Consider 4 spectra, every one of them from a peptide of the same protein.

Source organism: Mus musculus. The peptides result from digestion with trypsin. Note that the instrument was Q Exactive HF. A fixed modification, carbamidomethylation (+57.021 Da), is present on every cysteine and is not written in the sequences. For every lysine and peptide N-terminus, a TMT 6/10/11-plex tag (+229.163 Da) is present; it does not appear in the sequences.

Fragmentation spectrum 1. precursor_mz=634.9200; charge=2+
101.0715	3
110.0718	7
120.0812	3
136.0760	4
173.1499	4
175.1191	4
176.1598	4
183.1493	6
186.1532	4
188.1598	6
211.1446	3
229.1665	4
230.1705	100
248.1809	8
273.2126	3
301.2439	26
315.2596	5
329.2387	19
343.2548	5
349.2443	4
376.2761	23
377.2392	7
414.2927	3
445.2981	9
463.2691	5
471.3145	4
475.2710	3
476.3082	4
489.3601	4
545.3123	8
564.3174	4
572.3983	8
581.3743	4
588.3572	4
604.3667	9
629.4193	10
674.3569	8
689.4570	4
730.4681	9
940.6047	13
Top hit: VPLTGPVK (probable)
Interpreted peaks: intact tag = 230.1705 | a1 = 301.2439 | b1 = 329.2387 | y1 = 376.2761 | y3 = 572.3983 | y4 = 629.4193 | y5 = 730.4681 | y7 = 940.6047

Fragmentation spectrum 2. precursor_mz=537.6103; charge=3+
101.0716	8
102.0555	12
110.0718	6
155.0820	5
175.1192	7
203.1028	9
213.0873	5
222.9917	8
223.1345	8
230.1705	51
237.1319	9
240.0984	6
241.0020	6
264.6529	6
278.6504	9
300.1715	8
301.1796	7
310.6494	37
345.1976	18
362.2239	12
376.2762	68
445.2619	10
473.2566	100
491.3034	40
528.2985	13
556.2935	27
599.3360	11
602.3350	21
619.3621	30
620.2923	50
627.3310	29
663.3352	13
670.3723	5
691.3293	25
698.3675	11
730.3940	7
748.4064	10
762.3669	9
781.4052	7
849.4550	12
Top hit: DQM[Oxidation]AATEQDK (confident)
Interpreted peaks: Q immonium = 101.0716 | E immonium = 102.0555 | intact tag = 230.1705 | y3-H2O++ = 301.1796 | b1 = 345.1976 | y1 = 376.2762 | a2 = 445.2619 | b2 = 473.2566 | y2 = 491.3034 | b3-CH4SO = 556.2935 | y3-NH3 = 602.3350 | y3 = 619.3621 | b3 = 620.2923 | b4-CH4SO = 627.3310 | a4 = 663.3352 | b4 = 691.3293 | b5-CH4SO = 698.3675 | y4-H2O = 730.3940 | y4 = 748.4064 | b5 = 762.3669 | y5 = 849.4550

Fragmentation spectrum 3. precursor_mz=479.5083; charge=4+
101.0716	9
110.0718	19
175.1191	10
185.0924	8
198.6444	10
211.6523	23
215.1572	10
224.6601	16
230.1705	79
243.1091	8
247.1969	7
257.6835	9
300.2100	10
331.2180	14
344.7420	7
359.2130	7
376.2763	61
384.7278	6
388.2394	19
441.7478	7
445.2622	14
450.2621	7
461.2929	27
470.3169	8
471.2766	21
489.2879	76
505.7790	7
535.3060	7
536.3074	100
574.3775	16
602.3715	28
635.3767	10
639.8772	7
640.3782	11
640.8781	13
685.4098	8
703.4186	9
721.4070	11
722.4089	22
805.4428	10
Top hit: TGTLTTNQM[Oxidation]SVCK (confident)
Interpreted peaks: Q immonium = 101.0716 | intact tag = 230.1705 | int NQ = 243.1091 | b1 = 331.2180 | y1 = 376.2763 | b2 = 388.2394 | a3 = 461.2929 | b3-H2O = 471.2766 | b3 = 489.2879 | y2 = 536.3074 | a4 = 574.3775 | b4 = 602.3715 | y3 = 635.3767 | b5-H2O = 685.4098 | b5 = 703.4186 | y4 = 722.4089 | y5-CH4SO = 805.4428

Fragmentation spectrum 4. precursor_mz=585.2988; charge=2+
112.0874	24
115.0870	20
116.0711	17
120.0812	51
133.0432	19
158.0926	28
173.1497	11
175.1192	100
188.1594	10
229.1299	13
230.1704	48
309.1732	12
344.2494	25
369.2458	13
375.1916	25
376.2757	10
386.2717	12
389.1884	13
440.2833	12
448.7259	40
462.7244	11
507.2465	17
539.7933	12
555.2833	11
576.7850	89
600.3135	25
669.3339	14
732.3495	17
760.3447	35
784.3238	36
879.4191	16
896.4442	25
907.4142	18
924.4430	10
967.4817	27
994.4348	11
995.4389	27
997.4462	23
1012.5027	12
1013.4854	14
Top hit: RACCFAR (confident)
Interpreted peaks: R-NH3 immonium = 112.0874 | F immonium = 120.0812 | C(cam) immonium = 133.0432 | y1-NH3 = 158.0926 | y1 = 175.1192 | y2-NH3 = 229.1299 | intact tag = 230.1704 | b1 = 386.2717 | b4++ = 389.1884 | b2-NH3 = 440.2833 | b5++ = 462.7244 | precursor-NH3++ = 576.7850 | b3-NH3 = 600.3135 | b4-NH3 = 760.3447 | y6 = 784.3238 | a5 = 896.4442 | b5-NH3 = 907.4142 | b5 = 924.4430

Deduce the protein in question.
Sarcoplasmic/endoplasmic reticulum calcium ATPase 1 (Atp2a1, Q8R429).

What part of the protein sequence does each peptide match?
DQMAATEQDK (237-246), TGTLTTNQMSVCK (353-365), VPLTGPVK (535-542), RACCFAR (672-678).

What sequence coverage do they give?
Sequence coverage: 38/994 residues, 4%.